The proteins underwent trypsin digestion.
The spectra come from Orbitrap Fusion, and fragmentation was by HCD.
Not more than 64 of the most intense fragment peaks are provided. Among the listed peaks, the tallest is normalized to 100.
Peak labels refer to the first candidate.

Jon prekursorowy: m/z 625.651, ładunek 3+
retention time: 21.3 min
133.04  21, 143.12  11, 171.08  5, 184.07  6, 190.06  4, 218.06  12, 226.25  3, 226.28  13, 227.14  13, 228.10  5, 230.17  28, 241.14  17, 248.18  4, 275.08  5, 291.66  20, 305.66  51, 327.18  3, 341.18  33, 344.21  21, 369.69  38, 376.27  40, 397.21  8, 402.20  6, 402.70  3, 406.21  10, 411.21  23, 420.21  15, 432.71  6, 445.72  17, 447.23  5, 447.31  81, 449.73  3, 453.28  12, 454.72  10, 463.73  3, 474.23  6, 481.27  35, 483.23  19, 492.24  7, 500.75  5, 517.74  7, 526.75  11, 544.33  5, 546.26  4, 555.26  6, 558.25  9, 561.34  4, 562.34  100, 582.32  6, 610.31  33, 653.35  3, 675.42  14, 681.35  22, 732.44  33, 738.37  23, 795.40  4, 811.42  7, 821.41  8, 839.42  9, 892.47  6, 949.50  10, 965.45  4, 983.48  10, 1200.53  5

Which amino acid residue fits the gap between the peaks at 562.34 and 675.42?
The separation is 113.08, consistent with leucine or isoleucine (L/I) at residue mass 113.08.

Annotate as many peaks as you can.
562.34 -> y3; 447.31 -> y2; 305.66 -> b3(2+); 376.27 -> y1; 369.69 -> b5(2+); 481.27 -> b2; 732.44 -> y5; 610.31 -> b3; 341.18 -> b4(2+); 230.17 -> whole tag; 738.37 -> b5; 411.21 -> b6-H2O(2+); 681.35 -> b4; 133.04 -> C(cam) immonium; 344.21 -> b1; 483.23 -> b8-H2O(2+); 241.14 -> b2(2+); 420.21 -> b6(2+); 675.42 -> y4; 453.28 -> a2; 218.06 -> internal GC[Carbamidomethyl]; 454.72 -> b7-H2O(2+); 983.48 -> b8; 949.50 -> y7; 839.42 -> b6; 821.41 -> b6-H2O; 492.24 -> b8(2+); 811.42 -> a6; 582.32 -> a3; 892.47 -> y6; 1200.53 -> b10; 544.33 -> y3-H2O; 275.08 -> internal GC[Carbamidomethyl]G; 190.06 -> internal GC[Carbamidomethyl]-CO; 965.45 -> b8-H2O; 653.35 -> a4; 463.73 -> b7(2+)

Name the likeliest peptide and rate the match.
  [TMT6plex]-NHEAGTSGC[Carbamidomethyl]GIDAK[TMT6plex], 0.99

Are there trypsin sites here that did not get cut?
No, none.

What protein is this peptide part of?
Centrosomal protein of 170 kDa (CEP170, Q5SW79), residues 204 to 217.

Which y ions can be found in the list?
y1, y2, y3, y4, y5, y6 and y7.